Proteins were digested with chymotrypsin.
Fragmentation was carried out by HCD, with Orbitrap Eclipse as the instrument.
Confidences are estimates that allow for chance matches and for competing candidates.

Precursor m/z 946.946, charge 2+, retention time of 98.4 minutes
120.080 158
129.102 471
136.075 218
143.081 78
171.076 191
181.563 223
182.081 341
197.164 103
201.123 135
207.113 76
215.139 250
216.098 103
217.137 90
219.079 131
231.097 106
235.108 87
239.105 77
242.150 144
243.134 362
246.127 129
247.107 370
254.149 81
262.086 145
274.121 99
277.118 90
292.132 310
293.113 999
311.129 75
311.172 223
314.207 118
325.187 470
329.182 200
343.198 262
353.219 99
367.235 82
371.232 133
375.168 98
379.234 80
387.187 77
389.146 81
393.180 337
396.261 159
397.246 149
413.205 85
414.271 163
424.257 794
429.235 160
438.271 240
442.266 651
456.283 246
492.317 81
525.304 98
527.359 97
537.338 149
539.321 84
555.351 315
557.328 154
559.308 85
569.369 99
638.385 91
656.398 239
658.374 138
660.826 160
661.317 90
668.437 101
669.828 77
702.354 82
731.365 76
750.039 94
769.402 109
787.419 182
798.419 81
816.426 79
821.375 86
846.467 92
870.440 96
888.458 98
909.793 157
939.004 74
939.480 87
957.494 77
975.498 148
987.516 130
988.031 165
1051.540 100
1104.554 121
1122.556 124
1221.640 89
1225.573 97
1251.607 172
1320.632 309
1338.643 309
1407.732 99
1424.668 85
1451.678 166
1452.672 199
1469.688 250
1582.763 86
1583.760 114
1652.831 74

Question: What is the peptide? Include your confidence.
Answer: VKESLTETSFESMIEY (very strong)

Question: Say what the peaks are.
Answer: 293.113 is y2-18; 182.081 is y1; 1320.632 is b12-18; 1338.643 is b12; 1469.688 is b13; 136.075 is Imm-Y; 1452.672 is b13-17; 787.419 is b7; 1251.607 is b11; 1451.678 is b13-18; 660.826 is b12-18^2; 120.080 is Imm-F; 557.328 is b5; 975.498 is b9; 658.374 is b6; 1122.556 is b10; 1104.554 is b10-18; 1583.760 is b14 iso1; 769.402 is b7-18; 888.458 is b8; 661.317 is b12-17^2; 1582.763 is b14; 539.321 is b5-18; 669.828 is b12^2; 957.494 is b9-18; 311.129 is y2

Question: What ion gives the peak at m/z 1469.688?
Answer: At m/z 1469.688: b13, corresponding to the first 13 residues (VKESLTETSFESM), charge 1+.

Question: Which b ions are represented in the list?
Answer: b5, b6, b7, b8, b9, b10, b11, b12, b13 and b14.

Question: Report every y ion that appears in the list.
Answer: y1 and y2.